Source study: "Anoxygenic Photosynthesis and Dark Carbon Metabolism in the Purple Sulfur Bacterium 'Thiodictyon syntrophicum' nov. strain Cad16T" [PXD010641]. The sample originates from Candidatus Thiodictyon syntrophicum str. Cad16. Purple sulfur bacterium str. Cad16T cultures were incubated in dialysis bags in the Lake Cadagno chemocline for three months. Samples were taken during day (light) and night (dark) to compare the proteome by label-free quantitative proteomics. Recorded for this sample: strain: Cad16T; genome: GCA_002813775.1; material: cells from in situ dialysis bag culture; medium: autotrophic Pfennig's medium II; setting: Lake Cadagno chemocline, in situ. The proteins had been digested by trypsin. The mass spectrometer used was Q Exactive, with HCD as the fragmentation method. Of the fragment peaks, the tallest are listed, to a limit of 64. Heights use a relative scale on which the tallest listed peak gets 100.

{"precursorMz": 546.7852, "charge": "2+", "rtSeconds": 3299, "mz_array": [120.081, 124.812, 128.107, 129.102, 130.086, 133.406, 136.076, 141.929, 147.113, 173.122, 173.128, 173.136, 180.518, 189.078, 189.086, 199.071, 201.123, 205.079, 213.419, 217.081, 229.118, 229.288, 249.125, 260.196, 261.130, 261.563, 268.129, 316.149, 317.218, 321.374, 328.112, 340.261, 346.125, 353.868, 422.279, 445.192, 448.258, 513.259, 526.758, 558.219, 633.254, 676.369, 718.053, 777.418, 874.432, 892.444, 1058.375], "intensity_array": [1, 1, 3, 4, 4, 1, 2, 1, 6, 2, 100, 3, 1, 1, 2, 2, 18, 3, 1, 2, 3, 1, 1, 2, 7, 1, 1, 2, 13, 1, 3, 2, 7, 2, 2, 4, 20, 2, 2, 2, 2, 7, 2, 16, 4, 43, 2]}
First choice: SLDTEVMGLK
Conf.: 0.99
Mods: none | Molecular formula: C46H81N11O17S | Monoisotopic mass: 1091.5533 Da | Bonds covered: 7 of 9 | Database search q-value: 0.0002 | Protein match: Cytochrome d terminal oxidase subunit 1 (THSYN_18915, A0A2K8UB78) | Protein positions: 301-310 | Organism: Candidatus Thiodictyon | Measured neutral mass: 1091.556 Da | Stretches of unproven order: S1-L2, E5-V6
Peak labels:
173.128: a2
892.444: y8
448.258: y4
201.123: b2
777.418: y7
317.218: y3
676.369: y6
346.125: int. DTE
147.113: y1
874.432: y8-H2O
130.086: y1-NH3
445.192: int. DTEV
129.102: y1-H2O
328.112: int. DTE-H2O
229.118: int. LD
217.081: int. DT
199.071: int. DT-H2O
260.196: y2
189.086: int. DT-CO
316.149: b3